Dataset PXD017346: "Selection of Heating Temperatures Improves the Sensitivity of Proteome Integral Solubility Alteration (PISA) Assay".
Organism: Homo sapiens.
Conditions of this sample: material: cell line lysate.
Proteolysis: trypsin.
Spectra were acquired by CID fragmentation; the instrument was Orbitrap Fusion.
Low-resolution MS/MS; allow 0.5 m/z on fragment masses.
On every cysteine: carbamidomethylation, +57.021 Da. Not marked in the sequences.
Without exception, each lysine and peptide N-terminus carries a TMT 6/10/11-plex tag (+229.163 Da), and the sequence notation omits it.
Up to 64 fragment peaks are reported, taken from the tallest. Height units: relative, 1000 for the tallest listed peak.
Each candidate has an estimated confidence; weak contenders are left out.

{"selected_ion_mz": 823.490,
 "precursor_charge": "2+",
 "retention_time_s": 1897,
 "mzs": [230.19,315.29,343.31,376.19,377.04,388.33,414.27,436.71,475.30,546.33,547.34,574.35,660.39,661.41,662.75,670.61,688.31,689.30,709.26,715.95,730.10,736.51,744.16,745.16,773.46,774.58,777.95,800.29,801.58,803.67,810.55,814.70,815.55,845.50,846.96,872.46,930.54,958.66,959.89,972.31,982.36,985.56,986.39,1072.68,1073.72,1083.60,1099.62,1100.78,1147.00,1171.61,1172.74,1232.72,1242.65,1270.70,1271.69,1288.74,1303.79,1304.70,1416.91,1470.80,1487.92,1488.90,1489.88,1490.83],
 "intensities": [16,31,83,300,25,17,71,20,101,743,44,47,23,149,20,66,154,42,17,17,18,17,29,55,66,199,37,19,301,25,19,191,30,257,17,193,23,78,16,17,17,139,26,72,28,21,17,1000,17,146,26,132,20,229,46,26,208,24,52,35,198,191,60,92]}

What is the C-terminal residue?
Lysine (K).

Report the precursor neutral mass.
1644.965 Da, found by subtracting 1.00728 from the m/z and multiplying the difference by 2.

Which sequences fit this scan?
1) LACNIALDAVK [firm]

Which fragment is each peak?
y1 at 376.19; y2 at 475.30; y4 at 661.41; y5 at 774.58; y6 at 845.50; y7 at 958.66; y8 at 1072.68; y9 at 1232.72; y10 at 1303.79; b1 at 343.31; b2 at 414.27; b3 at 574.35; b4 at 688.31; b5 at 801.58; b6 at 872.46; b7 at 985.56; b8 at 1100.78; b9 at 1171.61; b10 at 1270.70; b8-NH3 at 1083.60; a1 at 315.29; a4 at 660.39; a5 at 773.46; a10 at 1242.65; y3 or a3 at 546.33; p-H2O++ at 814.70; y1 13C at 377.04; b4 13C at 689.30; b7 13C at 986.39; y8 13C at 1073.72; b9 13C at 1172.74; b10 13C at 1271.69; y10 13C at 1304.70

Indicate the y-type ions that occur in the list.
y1, y2, y4, y5, y6, y7, y8, y9 and y10.

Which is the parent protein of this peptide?
T-complex protein 1 subunit gamma (CCT3, P49368), residues 171 to 181.